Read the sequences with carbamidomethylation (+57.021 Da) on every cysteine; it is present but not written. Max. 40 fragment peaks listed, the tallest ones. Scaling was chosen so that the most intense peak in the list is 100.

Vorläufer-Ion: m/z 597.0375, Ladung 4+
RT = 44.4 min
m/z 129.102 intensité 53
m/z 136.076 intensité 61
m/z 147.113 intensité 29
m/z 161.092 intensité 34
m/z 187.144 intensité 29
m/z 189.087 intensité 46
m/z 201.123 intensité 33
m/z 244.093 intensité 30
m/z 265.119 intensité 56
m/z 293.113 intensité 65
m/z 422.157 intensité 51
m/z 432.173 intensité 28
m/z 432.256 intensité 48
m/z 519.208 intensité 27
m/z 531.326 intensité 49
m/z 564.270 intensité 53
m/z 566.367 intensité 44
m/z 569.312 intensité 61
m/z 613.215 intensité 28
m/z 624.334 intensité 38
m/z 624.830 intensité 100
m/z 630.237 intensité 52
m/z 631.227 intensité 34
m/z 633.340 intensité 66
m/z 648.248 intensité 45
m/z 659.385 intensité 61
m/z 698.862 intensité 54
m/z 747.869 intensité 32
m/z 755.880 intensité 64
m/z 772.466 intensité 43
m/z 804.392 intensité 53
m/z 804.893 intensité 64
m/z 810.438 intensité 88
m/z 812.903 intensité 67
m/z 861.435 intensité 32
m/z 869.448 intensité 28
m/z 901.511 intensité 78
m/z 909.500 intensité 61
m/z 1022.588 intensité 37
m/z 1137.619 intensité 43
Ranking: {"TSQN[+0.9840]SELNNMQDLVEDYKKK": "toss-up, 60%", "TSQ[+0.9840]NSELNNMQDLVEDYKKK": "long shot, 35%"}
From protein: Keratin, type II cytoskeletal 2 epidermal (KRT2, P35908)
Species: Homo sapiens
Fragment annotation, assuming the first: 129.102 -> y1-H2O | 136.076 -> imm(Y) | 147.113 -> y1 | 161.092 -> a2 | 189.087 -> b2 | 244.093 -> QN[+0.9840] internal | 432.173 -> b4 | 519.208 -> b5 | 566.367 -> y4 | 569.312 -> y9++ | 624.334 -> y10-H2O++ | 624.830 -> y10-NH3++ | 630.237 -> b6-H2O | 631.227 -> b6-NH3 | 633.340 -> y10++ | 648.248 -> b6 | 698.862 -> y11++ | 755.880 -> y12++ | 804.392 -> y13-NH3++ | 804.893 -> y13-NH3++ isotope | 810.438 -> y6 | 812.903 -> y13++ | 869.448 -> y14++ | 909.500 -> y7 | 1022.588 -> y8 | 1137.619 -> y9

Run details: Sample: Homo sapiens. The peptides come from proteins digested with trypsin. Fragmentation type: HCD.